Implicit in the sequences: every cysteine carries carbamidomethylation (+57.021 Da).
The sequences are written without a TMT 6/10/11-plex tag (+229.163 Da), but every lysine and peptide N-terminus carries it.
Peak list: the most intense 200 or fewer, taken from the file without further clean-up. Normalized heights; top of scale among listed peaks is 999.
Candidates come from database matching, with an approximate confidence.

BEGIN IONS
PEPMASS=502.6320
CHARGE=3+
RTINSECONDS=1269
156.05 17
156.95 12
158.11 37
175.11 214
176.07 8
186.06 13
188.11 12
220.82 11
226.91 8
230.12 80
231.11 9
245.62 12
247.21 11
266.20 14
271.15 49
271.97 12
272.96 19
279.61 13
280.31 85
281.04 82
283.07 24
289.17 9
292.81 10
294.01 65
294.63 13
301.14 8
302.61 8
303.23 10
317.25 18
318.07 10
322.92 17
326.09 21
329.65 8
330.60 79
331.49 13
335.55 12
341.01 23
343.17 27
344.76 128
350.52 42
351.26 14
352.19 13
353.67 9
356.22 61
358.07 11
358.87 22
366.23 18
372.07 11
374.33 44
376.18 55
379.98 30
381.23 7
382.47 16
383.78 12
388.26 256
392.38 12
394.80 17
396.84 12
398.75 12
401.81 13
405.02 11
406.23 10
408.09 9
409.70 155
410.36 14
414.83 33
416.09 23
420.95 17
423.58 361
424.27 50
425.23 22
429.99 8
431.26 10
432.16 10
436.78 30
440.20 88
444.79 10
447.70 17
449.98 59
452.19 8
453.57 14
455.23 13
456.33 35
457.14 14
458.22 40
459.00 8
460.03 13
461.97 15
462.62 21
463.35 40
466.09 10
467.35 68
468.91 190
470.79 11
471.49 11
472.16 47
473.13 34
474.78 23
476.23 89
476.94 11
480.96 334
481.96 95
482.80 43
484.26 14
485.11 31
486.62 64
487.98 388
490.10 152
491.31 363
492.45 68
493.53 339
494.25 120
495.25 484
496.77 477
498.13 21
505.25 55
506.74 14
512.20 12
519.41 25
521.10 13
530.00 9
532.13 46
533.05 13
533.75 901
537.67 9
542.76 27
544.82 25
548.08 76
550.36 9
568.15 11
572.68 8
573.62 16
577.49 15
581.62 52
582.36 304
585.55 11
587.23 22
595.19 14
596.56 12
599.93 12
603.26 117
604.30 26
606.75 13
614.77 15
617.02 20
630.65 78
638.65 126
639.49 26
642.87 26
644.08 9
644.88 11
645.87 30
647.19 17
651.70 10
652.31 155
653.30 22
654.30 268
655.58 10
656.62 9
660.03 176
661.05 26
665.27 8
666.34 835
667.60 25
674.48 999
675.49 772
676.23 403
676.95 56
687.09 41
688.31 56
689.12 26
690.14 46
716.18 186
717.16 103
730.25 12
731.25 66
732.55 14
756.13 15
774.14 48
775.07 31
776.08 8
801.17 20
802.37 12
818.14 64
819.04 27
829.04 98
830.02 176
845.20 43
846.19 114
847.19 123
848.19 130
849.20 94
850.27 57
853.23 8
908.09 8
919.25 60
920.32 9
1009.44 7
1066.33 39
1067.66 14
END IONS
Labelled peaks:
* 175.11 = y1
* 343.17 = y3
* 440.20 = y4
* 731.25 = y7
* 409.70 = y8(2+)
* 344.76 = b2(2+)
* 388.26 = b3(2+)
* 533.75 = b6(2+)
* 582.36 = b7(2+)
* 666.34 = b9(2+)
* 496.77 = precursor-H2O(3+)
Matches:
  KTSAYGPPAR: 99%
Mods: only the fixed ones | Calculated monoisotopic mass: 1504.8768 Da | Mass error: -1.7 ppm | Explained intensity: 24% | Bonds covered: 5 of 9 | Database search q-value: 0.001 | Residues the ladder does not order: K1-T2, A4-G6, P8-A9

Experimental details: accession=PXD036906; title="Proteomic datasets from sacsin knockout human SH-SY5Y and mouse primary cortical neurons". Species of origin: Mus musculus. Cleavage enzyme: trypsin. Fragmentation was done with CID. Fragment m/z values are accurate only to about 0.5.